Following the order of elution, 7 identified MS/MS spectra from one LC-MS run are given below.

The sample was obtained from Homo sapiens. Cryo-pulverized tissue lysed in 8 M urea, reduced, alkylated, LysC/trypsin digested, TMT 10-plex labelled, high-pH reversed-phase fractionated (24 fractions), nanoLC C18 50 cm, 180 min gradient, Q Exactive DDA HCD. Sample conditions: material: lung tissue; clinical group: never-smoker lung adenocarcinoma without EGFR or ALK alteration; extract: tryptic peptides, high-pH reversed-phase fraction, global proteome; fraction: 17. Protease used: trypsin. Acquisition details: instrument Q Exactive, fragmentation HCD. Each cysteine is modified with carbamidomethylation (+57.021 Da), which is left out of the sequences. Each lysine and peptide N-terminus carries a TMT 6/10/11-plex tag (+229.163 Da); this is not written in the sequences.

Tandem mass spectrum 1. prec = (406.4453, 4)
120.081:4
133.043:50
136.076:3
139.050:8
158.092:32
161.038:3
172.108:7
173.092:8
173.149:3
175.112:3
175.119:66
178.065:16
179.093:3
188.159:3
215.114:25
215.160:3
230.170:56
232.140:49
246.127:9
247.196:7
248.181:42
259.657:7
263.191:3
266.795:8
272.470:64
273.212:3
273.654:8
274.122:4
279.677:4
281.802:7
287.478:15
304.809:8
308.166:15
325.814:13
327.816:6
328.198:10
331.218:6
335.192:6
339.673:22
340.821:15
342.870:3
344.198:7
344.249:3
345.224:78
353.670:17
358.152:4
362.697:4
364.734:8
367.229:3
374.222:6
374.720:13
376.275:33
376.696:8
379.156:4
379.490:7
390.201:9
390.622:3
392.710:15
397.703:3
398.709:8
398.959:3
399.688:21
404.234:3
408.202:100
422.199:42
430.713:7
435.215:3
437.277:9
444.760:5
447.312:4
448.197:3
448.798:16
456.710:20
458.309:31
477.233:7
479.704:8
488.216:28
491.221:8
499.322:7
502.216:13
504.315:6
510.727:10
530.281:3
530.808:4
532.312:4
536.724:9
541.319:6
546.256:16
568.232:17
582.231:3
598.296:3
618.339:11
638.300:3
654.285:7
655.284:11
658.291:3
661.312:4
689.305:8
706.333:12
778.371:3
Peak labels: 175.119 -> y(1) | 232.140 -> y(2) | 345.224 -> y(3) | 458.309 -> y(4) | 618.339 -> y(5) | 778.371 -> y(6) | 273.654 -> b(2)(2+) | 706.333 -> b(3) | 353.670 -> b(3)(2+) | 422.199 -> b(4)(2+) | 281.802 -> b(4)(3+) | 502.216 -> b(5)(2+) | 582.231 -> b(6)(2+) | 158.092 -> y(1)-17 | 215.114 -> y(2)-17 | 328.198 -> y(3)-17 | 689.305 -> b(3)-17 | 133.043 -> imm C(cam) | 230.170 -> intact tag
First choice: RCCHCCLLGR isolated at M+2
Confidence: 99%

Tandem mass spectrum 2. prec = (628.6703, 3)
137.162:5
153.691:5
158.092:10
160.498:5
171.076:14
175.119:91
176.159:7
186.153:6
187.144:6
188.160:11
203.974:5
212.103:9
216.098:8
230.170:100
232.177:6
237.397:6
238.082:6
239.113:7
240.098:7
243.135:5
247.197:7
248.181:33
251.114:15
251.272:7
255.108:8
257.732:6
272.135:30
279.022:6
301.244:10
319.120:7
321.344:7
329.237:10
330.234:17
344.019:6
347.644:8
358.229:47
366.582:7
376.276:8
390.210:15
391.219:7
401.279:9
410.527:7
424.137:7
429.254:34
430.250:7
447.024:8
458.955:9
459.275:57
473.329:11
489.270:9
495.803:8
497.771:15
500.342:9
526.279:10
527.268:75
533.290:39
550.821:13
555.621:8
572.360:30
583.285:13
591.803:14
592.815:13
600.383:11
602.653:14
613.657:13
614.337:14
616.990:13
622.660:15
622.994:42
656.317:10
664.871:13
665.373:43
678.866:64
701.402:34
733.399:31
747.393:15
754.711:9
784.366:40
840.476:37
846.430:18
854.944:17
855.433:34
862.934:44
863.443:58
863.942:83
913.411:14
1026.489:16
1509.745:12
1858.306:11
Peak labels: 175.119 -> y(1) | 390.210 -> y(3) | 527.268 -> y(4) | 656.317 -> y(5) | 784.366 -> y(6) | 913.411 -> y(7) | 1026.489 -> y(8) | 591.803 -> y(9)(2+) | 358.229 -> b(1) | 459.275 -> b(2) | 572.360 -> b(3) | 701.402 -> b(4) | 429.254 -> b(5)(2+) | 678.866 -> b(9)(2+) | 747.393 -> b(10)(2+) | 854.944 -> b(12)(2+) | 158.092 -> y(1)-17 | 272.135 -> y(2)-17 | 583.285 -> y(9)-17(2+) | 840.476 -> b(5)-17 | 846.430 -> b(12)-17(2+) | 330.234 -> a(1) | 622.660 -> precursor-17(3+) | 216.098 -> int(TN) | 239.113 -> int(HT) | 243.135 -> int(IE) | 230.170 -> intact tag | 622.994 -> precursor-17(3+) 13C
First choice: QTIERLEQEHTNR isolated at M+1
Confidence: 99%

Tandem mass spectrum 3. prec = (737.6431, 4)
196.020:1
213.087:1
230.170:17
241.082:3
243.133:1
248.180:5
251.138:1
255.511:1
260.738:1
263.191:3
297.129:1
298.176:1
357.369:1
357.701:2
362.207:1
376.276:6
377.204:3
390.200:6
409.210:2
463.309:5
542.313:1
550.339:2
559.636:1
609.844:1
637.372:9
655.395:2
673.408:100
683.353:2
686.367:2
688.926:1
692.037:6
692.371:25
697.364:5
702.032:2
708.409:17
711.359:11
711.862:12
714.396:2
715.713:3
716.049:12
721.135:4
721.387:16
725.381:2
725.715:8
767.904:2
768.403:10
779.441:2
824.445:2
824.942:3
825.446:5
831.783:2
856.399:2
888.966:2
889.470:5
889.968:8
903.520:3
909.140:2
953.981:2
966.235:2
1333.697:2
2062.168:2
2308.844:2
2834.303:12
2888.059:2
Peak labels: 376.276 -> y(1) | 463.309 -> y(2) | 550.339 -> y(3) | 637.372 -> y(4) | 708.409 -> y(5) | 779.441 -> y(6) | 390.200 -> b(1) | 714.396 -> b(4) | 357.701 -> b(4)(2+) | 711.359 -> b(12)(2+) | 767.904 -> b(13)(2+) | 824.445 -> b(14)(2+) | 888.966 -> b(15)(2+) | 889.470 -> y(15)-18(2+) | 697.364 -> b(4)-17 | 362.207 -> a(1) | 230.170 -> intact tag | 711.862 -> b(12)(2+) 13C | 768.403 -> b(13)(2+) 13C | 824.942 -> b(14)(2+) 13C | 825.446 -> b(14)(2+) 13C2 | 889.968 -> y(15)-18(2+) 13C
First choice: CPARPPPSGSQGLLEEM[+15.9949]LAASSSK isolated at M+3
Confidence: 98%

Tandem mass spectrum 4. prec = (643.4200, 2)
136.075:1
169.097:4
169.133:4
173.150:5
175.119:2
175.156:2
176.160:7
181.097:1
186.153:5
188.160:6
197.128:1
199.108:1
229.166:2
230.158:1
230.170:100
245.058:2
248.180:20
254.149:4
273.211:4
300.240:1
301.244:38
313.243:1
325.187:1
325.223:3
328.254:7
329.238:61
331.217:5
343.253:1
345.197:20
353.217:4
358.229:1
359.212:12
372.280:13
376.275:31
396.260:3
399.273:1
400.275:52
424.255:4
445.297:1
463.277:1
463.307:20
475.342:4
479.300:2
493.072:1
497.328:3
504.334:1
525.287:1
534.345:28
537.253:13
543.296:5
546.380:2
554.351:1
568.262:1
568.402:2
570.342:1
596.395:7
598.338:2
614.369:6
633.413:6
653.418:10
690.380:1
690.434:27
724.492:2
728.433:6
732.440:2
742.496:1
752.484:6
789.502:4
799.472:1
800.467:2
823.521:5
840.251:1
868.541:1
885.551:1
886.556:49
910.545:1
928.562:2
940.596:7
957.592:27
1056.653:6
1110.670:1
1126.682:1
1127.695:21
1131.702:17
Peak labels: 376.275 -> y(1) | 463.307 -> y(2) | 534.345 -> y(3) | 633.413 -> y(4) | 690.434 -> y(5) | 789.502 -> y(6) | 886.556 -> y(7) | 957.592 -> y(8) | 479.300 -> y(8)(2+) | 329.238 -> b(1) | 400.275 -> b(2) | 497.328 -> b(3) | 596.395 -> b(4) | 653.418 -> b(5) | 752.484 -> b(6) | 823.521 -> b(7) | 445.297 -> y(2)-18 | 868.541 -> y(7)-18 | 301.244 -> a(1) | 372.280 -> a(2) | 568.402 -> a(4) | 724.492 -> a(6) | 169.097 -> int(AP) | 169.133 -> int(PV-28) | 197.128 -> int(PV) | 254.149 -> int(PVG) | 325.187 -> int(APVG) | 353.217 -> int(PVGV) | 424.255 -> int(PVGVA) | 230.170 -> intact tag
First choice: VAPVGVASK
Confidence: 90%

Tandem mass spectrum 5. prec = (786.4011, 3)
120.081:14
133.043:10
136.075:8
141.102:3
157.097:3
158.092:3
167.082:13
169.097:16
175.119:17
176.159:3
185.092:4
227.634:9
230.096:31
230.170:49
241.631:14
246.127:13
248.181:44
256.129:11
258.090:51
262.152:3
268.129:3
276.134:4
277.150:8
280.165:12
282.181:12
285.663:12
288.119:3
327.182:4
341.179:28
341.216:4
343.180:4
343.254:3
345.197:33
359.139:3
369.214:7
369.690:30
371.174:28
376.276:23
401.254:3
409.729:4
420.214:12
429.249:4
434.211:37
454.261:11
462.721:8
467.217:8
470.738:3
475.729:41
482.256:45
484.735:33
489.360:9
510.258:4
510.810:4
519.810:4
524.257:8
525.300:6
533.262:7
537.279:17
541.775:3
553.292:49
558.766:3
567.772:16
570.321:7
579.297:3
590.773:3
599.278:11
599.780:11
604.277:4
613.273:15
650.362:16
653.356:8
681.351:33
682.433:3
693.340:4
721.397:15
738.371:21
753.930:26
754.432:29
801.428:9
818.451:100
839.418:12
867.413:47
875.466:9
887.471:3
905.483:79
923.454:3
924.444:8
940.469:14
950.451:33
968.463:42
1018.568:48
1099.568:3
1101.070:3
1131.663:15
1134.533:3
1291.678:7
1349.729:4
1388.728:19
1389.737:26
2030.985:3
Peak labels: 175.119 -> y(1) | 262.152 -> y(2) | 537.279 -> y(4) | 650.362 -> y(5) | 721.397 -> y(6) | 818.451 -> y(7) | 409.729 -> y(7)(2+) | 905.483 -> y(8) | 1018.568 -> y(9) | 1291.678 -> y(11) | 1388.728 -> y(12) | 345.197 -> b(1) | 482.256 -> b(2) | 241.631 -> b(2)(2+) | 553.292 -> b(3) | 277.150 -> b(3)(2+) | 681.351 -> b(4) | 341.179 -> b(4)(2+) | 738.371 -> b(5) | 369.690 -> b(5)(2+) | 867.413 -> b(6) | 434.211 -> b(6)(2+) | 968.463 -> b(7) | 484.735 -> b(7)(2+) | 533.262 -> b(8)(2+) | 613.273 -> b(9)(2+) | 158.092 -> y(1)-17 | 801.428 -> y(7)-17 | 887.471 -> y(8)-18 | 950.451 -> b(7)-18 | 475.729 -> b(7)-18(2+) | 524.257 -> b(8)-18(2+) | 604.277 -> b(9)-18(2+) | 454.261 -> a(2) | 525.300 -> a(3) | 653.356 -> a(4) | 839.418 -> a(6) | 940.469 -> a(7) | 141.102 -> int(PA-28) | 157.097 -> int(SP-28) | 167.082 -> int(SP-18) | 169.097 -> int(PA) | 185.092 -> int(SP) | 230.096 -> int(PC-28) | 256.129 -> int(SPA) | 258.090 -> int(PC) | 276.134 -> int(FQ) | 282.181 -> int(PAL) | 288.119 -> int(GET) | 359.139 -> int(TPC) | 369.214 -> int(LSPA) | 371.174 -> int(PCL) | 429.249 -> int(PALF) | 120.081 -> imm F | 133.043 -> imm C(cam) | 230.170 -> intact tag | 1389.737 -> y(12) 13C
First choice: DHAQGETPCLLSPALFQSR isolated at M+1
Confidence: 99%

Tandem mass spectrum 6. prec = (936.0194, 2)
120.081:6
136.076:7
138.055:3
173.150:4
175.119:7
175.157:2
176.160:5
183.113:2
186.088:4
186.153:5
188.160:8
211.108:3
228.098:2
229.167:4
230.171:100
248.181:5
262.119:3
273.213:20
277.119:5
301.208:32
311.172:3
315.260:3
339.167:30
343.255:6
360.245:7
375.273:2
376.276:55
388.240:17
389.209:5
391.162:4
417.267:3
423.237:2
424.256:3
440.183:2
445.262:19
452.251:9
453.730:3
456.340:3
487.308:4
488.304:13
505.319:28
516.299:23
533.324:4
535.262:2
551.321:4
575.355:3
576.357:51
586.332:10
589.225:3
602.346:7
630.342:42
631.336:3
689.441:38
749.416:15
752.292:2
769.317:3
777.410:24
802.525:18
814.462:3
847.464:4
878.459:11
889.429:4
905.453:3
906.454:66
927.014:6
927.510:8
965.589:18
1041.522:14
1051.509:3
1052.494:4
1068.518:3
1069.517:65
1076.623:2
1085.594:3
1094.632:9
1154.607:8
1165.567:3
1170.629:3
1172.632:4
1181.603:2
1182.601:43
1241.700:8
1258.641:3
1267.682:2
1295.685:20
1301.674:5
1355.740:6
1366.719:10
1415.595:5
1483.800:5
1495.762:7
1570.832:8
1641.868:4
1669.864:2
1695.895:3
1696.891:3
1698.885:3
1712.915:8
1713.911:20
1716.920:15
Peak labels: 376.276 -> y(1) | 505.319 -> y(2) | 576.357 -> y(3) | 689.441 -> y(4) | 802.525 -> y(5) | 965.589 -> y(6) | 1094.632 -> y(7) | 1241.700 -> y(8) | 1355.740 -> y(9) | 1483.800 -> y(11) | 1570.832 -> y(12) | 301.208 -> b(1) | 388.240 -> b(2) | 445.262 -> b(3) | 516.299 -> b(4) | 630.342 -> b(5) | 777.410 -> b(6) | 906.454 -> b(7) | 1069.517 -> b(8) | 1182.601 -> b(9) | 1295.685 -> b(10) | 1366.719 -> b(11) | 1495.762 -> b(12) | 487.308 -> y(2)-18 | 1076.623 -> y(7)-18 | 889.429 -> b(7)-17 | 1051.509 -> b(8)-18 | 1052.494 -> b(8)-17 | 1165.567 -> b(9)-17 | 273.213 -> a(1) | 360.245 -> a(2) | 417.267 -> a(3) | 488.304 -> a(4) | 602.346 -> a(5) | 749.416 -> a(6) | 878.459 -> a(7) | 1041.522 -> a(8) | 1154.607 -> a(9) | 1267.682 -> a(10) | 927.014 -> precursor-18(2+) | 927.510 -> precursor-17(2+) | 186.088 -> int(AN) | 262.119 -> int(NF) | 277.119 -> int(FE) | 391.162 -> int(NFE) | 440.183 -> int(FEY) | 120.081 -> imm F | 136.076 -> imm Y | 230.171 -> intact tag
First choice: ASGANFEYIIAEK
Confidence: 99%

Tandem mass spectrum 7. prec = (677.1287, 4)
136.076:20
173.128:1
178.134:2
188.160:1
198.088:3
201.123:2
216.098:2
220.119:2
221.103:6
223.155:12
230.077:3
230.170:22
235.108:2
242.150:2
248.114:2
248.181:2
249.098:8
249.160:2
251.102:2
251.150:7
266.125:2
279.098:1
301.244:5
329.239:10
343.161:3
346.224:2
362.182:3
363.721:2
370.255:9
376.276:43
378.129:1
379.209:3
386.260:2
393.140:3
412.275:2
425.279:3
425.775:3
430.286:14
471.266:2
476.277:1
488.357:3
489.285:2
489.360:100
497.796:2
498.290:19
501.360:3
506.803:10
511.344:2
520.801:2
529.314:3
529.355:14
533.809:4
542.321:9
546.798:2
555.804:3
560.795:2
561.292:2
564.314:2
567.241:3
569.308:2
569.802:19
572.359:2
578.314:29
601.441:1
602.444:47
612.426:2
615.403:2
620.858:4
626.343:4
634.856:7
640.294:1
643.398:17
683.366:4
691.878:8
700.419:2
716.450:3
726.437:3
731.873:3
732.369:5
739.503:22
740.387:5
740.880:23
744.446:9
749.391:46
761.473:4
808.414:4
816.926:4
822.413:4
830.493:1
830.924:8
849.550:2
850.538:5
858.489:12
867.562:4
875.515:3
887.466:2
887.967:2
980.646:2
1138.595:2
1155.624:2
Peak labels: 376.276 -> y(1) | 489.360 -> y(2) | 602.444 -> y(3) | 739.503 -> y(4) | 370.255 -> y(4)(2+) | 867.562 -> y(5) | 980.646 -> y(6) | 572.359 -> y(7)(2+) | 329.239 -> b(1) | 430.286 -> b(2) | 529.355 -> b(3) | 643.398 -> b(4) | 744.446 -> b(5) | 858.489 -> b(6) | 850.538 -> y(5)-17 | 425.775 -> y(5)-17(2+) | 412.275 -> b(2)-18 | 511.344 -> b(3)-18 | 726.437 -> b(5)-18 | 1155.624 -> b(9)-64 | 301.244 -> a(1) | 501.360 -> a(3) | 615.403 -> a(4) | 716.450 -> a(5) | 830.493 -> a(6) | 173.128 -> int(TV-28) | 198.088 -> int(NT-18) | 201.123 -> int(TV) | 216.098 -> int(NT) | 223.155 -> int(HI-28) | 230.077 -> int(ND) | 242.150 -> int(LQ) | 251.102 -> int(DY-28) | 251.150 -> int(HI) | 266.125 -> int(QH) | 279.098 -> int(DY) | 343.161 -> int(DLN) | 379.209 -> int(LQH) | 393.140 -> int(NDY) | 136.076 -> imm Y | 230.170 -> intact tag
First choice: VTVNTNM[+15.9949]VDLNDYLQHILK isolated at M+1
Confidence: 85%
Other possibilities: something else (15%)